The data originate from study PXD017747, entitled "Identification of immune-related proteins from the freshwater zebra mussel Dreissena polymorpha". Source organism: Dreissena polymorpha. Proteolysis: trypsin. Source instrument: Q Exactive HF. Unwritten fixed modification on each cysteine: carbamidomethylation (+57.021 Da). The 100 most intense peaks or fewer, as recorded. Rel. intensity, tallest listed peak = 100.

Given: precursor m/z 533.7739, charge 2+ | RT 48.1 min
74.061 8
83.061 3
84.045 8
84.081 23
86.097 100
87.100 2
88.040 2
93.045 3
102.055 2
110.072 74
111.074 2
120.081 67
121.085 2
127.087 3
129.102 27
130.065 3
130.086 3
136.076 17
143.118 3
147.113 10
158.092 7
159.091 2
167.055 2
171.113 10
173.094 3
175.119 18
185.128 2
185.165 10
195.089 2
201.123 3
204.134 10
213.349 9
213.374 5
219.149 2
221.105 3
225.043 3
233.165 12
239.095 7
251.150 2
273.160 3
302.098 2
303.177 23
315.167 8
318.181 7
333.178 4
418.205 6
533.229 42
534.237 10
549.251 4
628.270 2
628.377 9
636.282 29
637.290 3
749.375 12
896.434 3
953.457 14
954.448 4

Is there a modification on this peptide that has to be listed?
None.

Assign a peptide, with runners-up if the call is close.
IGFISTDEGK, 0.99

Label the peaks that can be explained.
{"86.097": "imm(L/I)", "120.081": "imm(F)", "636.282": "y6", "129.102": "y1-H2O", "84.081": "imm(K-NH3)", "953.457": "y9", "749.375": "y7", "147.113": "y1", "171.113": "b2", "204.134": "y2", "84.045": "imm(E-H2O)", "74.061": "imm(T)", "315.167": "y3-H2O", "318.181": "b3", "333.178": "y3", "549.251": "y5", "130.086": "y1-NH3", "896.434": "y8", "201.123": "internal-IS", "637.290": "y6+i", "143.118": "a2", "302.098": "internal-DEG", "121.085": "imm(F)+i", "102.055": "imm(E)", "87.100": "imm(L/I)+i", "88.040": "imm(D)"}

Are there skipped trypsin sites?
No missed cleavages.

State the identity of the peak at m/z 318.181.
The ion b3 gives the peak at m/z 318.181; it corresponds to the first 3 residues (IGF), charge 1+.